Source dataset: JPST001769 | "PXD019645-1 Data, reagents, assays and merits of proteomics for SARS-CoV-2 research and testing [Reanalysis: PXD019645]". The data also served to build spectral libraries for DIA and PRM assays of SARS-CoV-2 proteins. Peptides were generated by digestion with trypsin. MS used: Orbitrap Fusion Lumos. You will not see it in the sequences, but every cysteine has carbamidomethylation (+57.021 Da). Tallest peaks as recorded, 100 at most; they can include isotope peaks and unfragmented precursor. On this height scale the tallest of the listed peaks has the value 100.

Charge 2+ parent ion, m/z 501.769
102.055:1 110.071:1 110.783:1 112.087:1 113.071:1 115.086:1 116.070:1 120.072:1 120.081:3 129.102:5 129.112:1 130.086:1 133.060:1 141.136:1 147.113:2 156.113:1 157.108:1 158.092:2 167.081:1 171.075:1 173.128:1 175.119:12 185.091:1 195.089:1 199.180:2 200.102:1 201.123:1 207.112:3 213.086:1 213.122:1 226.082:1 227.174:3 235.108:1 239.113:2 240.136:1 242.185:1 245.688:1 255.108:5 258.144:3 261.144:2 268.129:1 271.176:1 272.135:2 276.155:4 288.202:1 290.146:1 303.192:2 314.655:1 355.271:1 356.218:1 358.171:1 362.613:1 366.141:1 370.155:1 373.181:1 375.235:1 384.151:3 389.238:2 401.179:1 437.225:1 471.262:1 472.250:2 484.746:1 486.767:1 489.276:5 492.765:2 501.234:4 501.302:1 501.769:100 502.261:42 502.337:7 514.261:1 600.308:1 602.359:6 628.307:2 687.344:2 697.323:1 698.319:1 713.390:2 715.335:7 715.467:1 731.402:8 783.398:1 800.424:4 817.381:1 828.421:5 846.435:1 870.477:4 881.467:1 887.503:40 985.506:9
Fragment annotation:
- immonium E, 102.055
- immonium R-NH3, 112.087
- immonium R, 129.112
- y1-H2O, 157.108
- y1-NH3, 158.092
- int(SL-CO), 173.128
- y1, 175.119
- int(SL), 201.123
- b2-NH3, 255.108
- y2-NH3, 271.176
- b2, 272.135
- y2, 288.202
- b5++, 314.655
- b6++, 358.171
- a3, 373.181
- y3, 375.235
- b3-NH3, 384.151
- b3, 401.179
- y4-H2O, 471.262
- y4-NH3, 472.250
- y4, 489.276
- parent-H2O++, 492.765
- parent++, 501.769
- b4, 514.261
- a5, 600.308
- y5, 602.359
- b5, 628.307
- a6, 687.344
- b6-H2O, 697.323
- y6-H2O, 713.390
- b6, 715.335
- y6, 731.402
- a7, 800.424
- b7, 828.421
- y7-NH3, 870.477
- y7, 887.503
Possible sequences:
#1 DREINSLR - 0.99
Chemical formula: C40H71N15O15 | Monoisotopic mass: 1001.5254 Da | Intensity explained: 65% | Precursor neutral mass: 1001.523 Da